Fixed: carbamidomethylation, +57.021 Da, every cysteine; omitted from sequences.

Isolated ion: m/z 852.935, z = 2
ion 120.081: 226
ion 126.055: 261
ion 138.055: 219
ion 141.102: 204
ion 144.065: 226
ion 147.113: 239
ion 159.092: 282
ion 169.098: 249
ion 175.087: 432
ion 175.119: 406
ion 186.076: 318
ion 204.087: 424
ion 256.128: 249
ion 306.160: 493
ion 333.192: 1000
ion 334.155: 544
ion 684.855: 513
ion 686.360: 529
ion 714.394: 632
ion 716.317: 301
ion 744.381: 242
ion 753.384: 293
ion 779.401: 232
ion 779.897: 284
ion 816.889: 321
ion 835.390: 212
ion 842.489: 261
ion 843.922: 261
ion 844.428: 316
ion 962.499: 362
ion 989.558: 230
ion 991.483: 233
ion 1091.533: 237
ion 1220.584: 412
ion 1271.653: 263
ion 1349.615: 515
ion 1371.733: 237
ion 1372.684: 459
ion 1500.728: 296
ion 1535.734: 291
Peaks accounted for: 333.192 -> y2 | 714.394 -> y6 | 334.155 -> b2 | 686.360 -> y12++ | 306.160 -> a2 | 1372.684 -> b12 | 844.428 -> parent-NH3++ | 716.317 -> b6 | 779.897 -> y13++ M+1 | 159.092 -> immonium W | 843.922 -> parent-H2O++ | 842.489 -> y7 | 169.098 -> int(PA) | 147.113 -> y1 | 1371.733 -> y12 | 991.483 -> b8 | 779.401 -> y13++ | 989.558 -> y8 | 120.081 -> immonium F | 141.102 -> int(PA-CO)
Leading candidate: FWTSGHFKPANVWK [confident]
Modifications: none | Elemental formula: C84H113N21O18 | Explained intensity: 53% | From protein: C-type lectin domain-containing protein (PSYICH_LOCUS13351, A0A9P0D7W0) | Protein positions: 223-236 | Order not shown by the fragments: T3-H6, P9-V12

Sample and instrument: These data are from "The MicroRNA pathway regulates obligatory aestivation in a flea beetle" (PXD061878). Sample species: Psylliodes chrysocephalus. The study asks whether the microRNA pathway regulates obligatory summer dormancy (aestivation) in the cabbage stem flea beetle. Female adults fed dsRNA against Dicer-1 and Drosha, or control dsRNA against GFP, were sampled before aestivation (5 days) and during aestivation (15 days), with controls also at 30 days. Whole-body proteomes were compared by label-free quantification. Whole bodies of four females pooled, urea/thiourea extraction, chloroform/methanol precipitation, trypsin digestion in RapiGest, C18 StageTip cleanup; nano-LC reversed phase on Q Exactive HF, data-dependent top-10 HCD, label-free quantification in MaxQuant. Experimental condition: material: whole body, adult females (pool of 4). Proteolysis: trypsin. Note that fragmentation was by HCD.